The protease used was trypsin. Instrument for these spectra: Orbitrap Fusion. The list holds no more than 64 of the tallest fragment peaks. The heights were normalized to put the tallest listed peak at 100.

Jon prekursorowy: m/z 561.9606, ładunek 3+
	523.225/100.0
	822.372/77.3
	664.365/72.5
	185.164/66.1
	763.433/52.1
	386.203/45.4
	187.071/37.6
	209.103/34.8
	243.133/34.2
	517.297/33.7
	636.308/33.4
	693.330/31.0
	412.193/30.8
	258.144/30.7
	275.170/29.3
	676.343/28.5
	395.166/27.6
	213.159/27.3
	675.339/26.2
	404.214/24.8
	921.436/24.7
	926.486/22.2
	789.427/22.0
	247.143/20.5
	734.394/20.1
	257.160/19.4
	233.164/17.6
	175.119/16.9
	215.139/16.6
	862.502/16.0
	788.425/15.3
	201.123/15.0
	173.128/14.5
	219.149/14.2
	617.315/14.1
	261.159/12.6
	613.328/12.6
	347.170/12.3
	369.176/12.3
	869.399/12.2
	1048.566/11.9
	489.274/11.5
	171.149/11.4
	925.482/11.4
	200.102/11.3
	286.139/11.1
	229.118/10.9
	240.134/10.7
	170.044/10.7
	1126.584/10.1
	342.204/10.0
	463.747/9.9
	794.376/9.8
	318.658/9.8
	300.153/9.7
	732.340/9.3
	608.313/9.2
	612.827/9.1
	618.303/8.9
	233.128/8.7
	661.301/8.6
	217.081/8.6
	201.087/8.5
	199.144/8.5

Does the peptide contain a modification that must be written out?
No modifications to list.

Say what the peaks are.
{"275.170": "y2 +QK", "404.214": "y3 +E", "517.297": "y4 +I", "664.365": "y5 +F", "763.433": "y6 +V", "862.502": "y7 +V", "1048.566": "y9 +GE", "209.103": "b2 +HA", "395.166": "b4 +AD", "523.225": "b5 +Q", "636.308": "b6 +L", "318.658": "b6^2", "693.330": "b7 +G", "347.170": "b7^2", "822.372": "b8 +E", "921.436": "b9 +V", "257.160": "y2-H2O", "258.144": "y2-NH3", "386.203": "y3-H2O", "618.303": "b6-H2O", "608.313": "a6", "794.376": "a8", "171.149": "internal-VV-CO", "187.071": "internal-AD", "199.144": "internal-VV", "201.123": "internal-EV-CO", "215.139": "internal-IE-CO", "219.149": "internal-VF-CO", "229.118": "internal-EV", "233.164": "internal-FI-CO", "243.133": "internal-IE", "247.143": "internal-VF", "261.159": "internal-FI", "286.139": "internal-GEV", "300.153": "internal-LGE"}

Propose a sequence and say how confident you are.
1) HAADQLGEVVFIEQK | 99%

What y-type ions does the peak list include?
y2, y3, y4, y5, y6, y7 and y9.